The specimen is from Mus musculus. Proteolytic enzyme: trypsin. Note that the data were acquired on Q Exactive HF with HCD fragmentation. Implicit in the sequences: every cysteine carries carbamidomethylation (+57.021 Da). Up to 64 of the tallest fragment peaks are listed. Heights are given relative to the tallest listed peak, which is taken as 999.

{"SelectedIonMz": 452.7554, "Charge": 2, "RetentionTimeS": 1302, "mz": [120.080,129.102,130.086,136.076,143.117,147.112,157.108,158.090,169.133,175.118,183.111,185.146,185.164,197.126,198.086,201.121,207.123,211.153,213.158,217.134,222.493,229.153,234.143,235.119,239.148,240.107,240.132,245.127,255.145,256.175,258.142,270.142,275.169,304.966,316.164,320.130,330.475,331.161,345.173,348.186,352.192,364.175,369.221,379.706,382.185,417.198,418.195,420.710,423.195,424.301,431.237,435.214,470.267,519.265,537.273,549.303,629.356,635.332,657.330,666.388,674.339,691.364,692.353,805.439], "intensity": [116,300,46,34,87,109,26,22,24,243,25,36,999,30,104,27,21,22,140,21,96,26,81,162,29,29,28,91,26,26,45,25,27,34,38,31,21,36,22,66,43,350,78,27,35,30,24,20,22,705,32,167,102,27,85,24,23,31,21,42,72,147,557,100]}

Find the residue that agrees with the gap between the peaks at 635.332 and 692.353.
The gap equals 57.021 and corresponds to glycine (G), which has a residue mass of 57.021.

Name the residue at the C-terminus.
K = lysine.

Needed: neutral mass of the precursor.
That works out to 903.496 Da: (m/z − 1.00728) × 2.

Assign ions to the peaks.
y1-H2O (129.102), y1-NH3 (130.086), y1 (147.112), a2 (185.164), b2 (213.158), y2 (234.143), internal IGS-H2O (240.132), internal IGS (258.142), y3-NH3 (331.161), internal GSLS (345.173), y3 (348.186), y4-NH3 (418.195), y4 (435.214), y6 (635.332), y7-H2O (674.339), y7 (692.353), y8 (805.439)

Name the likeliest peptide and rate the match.
VIGSLSNSK (prob. 0.99)

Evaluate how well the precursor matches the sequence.
Calculation gives m/z 452.7585, hence an error of -7.0 ppm.